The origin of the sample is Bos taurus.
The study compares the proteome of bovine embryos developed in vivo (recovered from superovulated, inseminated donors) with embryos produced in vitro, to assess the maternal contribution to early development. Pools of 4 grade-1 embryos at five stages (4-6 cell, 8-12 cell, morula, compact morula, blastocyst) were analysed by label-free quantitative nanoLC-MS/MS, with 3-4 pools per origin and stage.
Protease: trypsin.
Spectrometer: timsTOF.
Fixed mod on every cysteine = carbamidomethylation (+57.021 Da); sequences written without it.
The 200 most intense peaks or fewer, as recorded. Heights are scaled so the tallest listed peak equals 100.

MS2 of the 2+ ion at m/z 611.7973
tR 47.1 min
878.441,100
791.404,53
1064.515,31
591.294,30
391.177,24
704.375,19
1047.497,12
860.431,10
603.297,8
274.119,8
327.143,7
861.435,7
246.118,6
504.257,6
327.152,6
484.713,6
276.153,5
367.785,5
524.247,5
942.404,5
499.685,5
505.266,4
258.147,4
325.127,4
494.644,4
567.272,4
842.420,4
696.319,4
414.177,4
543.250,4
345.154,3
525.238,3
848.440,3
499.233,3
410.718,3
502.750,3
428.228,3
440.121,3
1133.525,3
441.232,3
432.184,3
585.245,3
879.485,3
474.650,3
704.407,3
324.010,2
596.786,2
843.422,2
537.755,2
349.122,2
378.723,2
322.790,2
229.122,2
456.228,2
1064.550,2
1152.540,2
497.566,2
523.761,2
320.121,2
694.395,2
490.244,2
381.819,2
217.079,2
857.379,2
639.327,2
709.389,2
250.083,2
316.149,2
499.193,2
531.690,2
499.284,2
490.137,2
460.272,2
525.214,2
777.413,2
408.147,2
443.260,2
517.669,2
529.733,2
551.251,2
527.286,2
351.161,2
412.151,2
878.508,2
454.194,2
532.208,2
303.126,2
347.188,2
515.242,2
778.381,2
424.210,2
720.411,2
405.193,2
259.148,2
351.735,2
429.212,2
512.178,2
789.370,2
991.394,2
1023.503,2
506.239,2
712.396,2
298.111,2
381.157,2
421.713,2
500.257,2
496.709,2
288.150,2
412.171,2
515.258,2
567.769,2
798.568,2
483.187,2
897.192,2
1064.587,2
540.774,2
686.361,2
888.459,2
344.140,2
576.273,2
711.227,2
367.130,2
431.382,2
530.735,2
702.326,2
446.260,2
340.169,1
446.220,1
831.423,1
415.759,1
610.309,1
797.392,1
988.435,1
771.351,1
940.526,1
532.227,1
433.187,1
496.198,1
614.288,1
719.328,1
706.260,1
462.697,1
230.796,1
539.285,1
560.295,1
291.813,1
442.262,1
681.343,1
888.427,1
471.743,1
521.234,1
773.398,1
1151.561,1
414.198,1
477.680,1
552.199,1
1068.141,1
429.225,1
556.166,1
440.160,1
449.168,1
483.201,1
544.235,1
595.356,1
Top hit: ASWSSLSIDEK
Confidence: confident, 99%
Modified residues: none | Chemical formula: C53H83N13O20 | Matched intensity: 54% | Bond coverage: 9 of 10 | Measured neutral mass: 1221.580 Da
Fragment assignments: 276.153 y2; 391.177 y3; 504.257 y4; 591.294 y5; 704.375 y6; 791.404 y7; 878.441 y8; 1064.515 y9; 1151.561 y10; 576.273 y10^2; 345.154 b3; 432.184 b4; 719.328 b7; 258.147 y2-H2O; 686.361 y6-H2O; 773.398 y7-H2O; 860.431 y8-H2O; 1047.497 y9-NH3; 523.761 y9-H2O^2; 524.247 y9-NH3^2; 1133.525 y10-H2O; 567.272 y10-H2O^2; 327.143 b3-H2O; 414.177 b4-H2O; 614.288 b6-H2O; 316.149 SID internal; 433.187 b4 iso1; 567.769 y10-H2O^2 iso1; 861.435 y8-H2O iso1